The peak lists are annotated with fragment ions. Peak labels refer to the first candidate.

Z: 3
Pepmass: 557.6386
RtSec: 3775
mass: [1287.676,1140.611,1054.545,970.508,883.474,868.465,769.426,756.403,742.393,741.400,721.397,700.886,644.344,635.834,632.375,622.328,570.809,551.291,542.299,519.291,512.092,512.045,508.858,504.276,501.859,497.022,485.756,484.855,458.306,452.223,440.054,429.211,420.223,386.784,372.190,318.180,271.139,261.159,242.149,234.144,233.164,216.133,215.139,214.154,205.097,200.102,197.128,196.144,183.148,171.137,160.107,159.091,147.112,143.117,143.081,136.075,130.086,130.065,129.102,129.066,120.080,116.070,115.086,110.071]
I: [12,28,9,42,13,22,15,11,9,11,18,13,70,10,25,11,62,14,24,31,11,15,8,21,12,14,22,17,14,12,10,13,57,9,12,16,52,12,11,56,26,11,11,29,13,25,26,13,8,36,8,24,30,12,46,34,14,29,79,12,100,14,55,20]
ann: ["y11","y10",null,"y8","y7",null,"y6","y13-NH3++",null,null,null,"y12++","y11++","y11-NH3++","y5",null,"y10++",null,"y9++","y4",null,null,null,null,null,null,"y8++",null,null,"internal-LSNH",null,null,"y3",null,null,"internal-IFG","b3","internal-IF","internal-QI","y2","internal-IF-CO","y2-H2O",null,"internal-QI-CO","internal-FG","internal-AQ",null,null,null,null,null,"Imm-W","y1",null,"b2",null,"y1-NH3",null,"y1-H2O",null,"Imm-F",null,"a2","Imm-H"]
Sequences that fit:
  AAQIFGLSNHLVWSK (almost certain)
Modified residues: none
Formula: C78H119N21O20
Matched intensity: 70%
Cleavages seen: 13 of 14
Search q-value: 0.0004
Protein match: Bifunctional phosphoribosylaminoimidazole carboxylase/phosphoribosylaminoimidazole succinocarboxamide synthetase (PAICS, P22234)
Protein positions: 387-401
Precursor neutral mass: 1669.894 Da
Stretches of unproven order: none

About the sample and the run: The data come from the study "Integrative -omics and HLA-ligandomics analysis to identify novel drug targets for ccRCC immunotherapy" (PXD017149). The sample analysed here came from Homo sapiens. Enzyme: none (no digestion step). Acquisition: HCD on LTQ Orbitrap.